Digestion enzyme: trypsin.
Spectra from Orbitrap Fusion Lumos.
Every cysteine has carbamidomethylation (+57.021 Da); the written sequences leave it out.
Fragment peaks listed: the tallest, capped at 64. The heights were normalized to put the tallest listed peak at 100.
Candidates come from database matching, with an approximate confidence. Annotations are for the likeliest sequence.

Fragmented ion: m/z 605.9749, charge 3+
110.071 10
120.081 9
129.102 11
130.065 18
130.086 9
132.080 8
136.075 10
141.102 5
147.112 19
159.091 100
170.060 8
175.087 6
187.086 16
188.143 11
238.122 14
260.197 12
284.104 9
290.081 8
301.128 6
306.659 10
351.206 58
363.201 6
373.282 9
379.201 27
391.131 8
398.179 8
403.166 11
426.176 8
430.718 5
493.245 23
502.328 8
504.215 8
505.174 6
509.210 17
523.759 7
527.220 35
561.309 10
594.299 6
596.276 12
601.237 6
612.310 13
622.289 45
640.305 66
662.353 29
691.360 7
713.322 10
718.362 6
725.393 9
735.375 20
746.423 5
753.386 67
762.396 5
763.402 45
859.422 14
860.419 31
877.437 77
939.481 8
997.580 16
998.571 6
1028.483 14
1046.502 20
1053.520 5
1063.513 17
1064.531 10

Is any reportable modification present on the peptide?
Modifications to report: none.

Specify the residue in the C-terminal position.
Lysine (K)

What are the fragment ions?
147.112: y(1) | 260.197: y(2) | 373.282: y(3) | 502.328: y(4) | 662.353: y(5) | 763.402: y(6) | 877.437: y(7) | 1063.513: y(8) | 426.176: b(4) | 527.220: b(5) | 640.305: b(6) | 753.386: b(7) | 939.481: b(8) | 1053.520: b(9) | 129.102: y(1)-H2O | 130.086: y(1)-NH3 | 859.422: y(7)-H2O | 860.419: y(7)-NH3 | 430.718: y(7)-NH3++ | 1046.502: y(8)-NH3 | 523.759: y(8)-NH3++ | 509.210: b(5)-H2O | 622.289: b(6)-H2O | 735.375: b(7)-H2O | 713.322: b(12)-H2O++ | 398.179: a(4) | 612.310: a(6) | 725.393: a(7) | 290.081: int. CE | 301.128: int. WN | 391.131: int. TCE | 403.166: int. CEL | 504.215: int. TCEL | 505.174: int. NTCE | 110.071: imm(H) | 159.091: imm(W)

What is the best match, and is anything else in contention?
- SSNHTLIWNTCELLK 99%

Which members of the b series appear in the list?
b4, b5, b6, b7, b8 and b9.

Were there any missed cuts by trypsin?
No, none.

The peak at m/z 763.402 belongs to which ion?
m/z: 763.402 | Ion: y(6) | Description: the last 6 residues (TCELLK), charge 1+

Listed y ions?
y1, y2, y3, y4, y5, y6, y7 and y8.